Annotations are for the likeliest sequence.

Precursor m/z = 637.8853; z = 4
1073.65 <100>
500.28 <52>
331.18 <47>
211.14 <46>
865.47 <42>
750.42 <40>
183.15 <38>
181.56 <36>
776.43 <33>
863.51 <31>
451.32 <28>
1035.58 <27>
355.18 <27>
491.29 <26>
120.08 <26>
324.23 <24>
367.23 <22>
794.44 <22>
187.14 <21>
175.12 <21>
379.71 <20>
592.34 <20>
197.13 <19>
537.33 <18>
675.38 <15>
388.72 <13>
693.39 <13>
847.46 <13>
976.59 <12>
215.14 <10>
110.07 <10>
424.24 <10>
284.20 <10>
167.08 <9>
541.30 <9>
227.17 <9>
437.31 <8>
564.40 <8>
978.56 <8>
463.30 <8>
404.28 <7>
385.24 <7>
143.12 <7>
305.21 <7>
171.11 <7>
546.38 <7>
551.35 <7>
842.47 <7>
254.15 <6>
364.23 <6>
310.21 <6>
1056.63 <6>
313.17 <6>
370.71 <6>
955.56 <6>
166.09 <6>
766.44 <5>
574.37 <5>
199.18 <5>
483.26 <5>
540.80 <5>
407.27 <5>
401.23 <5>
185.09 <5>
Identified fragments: 110.07 is immonium H; 143.12 is int(LG-CO); 171.11 is int(LG); 175.12 is y(1); 183.15 is int(IP-CO); 187.14 is int(LT-CO); 197.13 is int(LT-H2O); 199.18 is int(LL-CO); 211.14 is int(IP); 215.14 is int(LT); 227.17 is int(LL); 284.20 is int(LGL); 305.21 is whole tag; 324.23 is int(IPI); 364.23 is int(IIH); 385.24 is int(GLLT); 437.31 is int(IPII); 463.30 is a(1); 483.26 is y(4)-NH3; 491.29 is b(1); 500.28 is y(4); 537.33 is y(9)++; 574.37 is int(PIIIH); 592.34 is b(2); 675.38 is b(3)-H2O; 693.39 is b(3); 750.42 is y(6); 766.44 is a(4); 776.43 is b(4)-H2O; 794.44 is b(4); 847.46 is b(5)-H2O; 863.51 is y(7); 865.47 is b(5); 976.59 is y(8); 978.56 is b(6); 1035.58 is b(7); 1056.63 is y(9)-NH3; 1073.65 is y(9)
Top candidate: [TMTpro]-WTTTALGLLTIPIIIHPIDR, 0.99
Modified residues: a TMTpro tag on the N-terminus; Calculated mass: 2547.5113 Da; Observed mass: 2547.512 Da

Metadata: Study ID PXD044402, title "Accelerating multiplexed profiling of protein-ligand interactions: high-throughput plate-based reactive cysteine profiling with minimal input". Sample organism: Homo sapiens. Cleavage enzyme: trypsin. Note that the data were acquired on Orbitrap Eclipse with HCD fragmentation.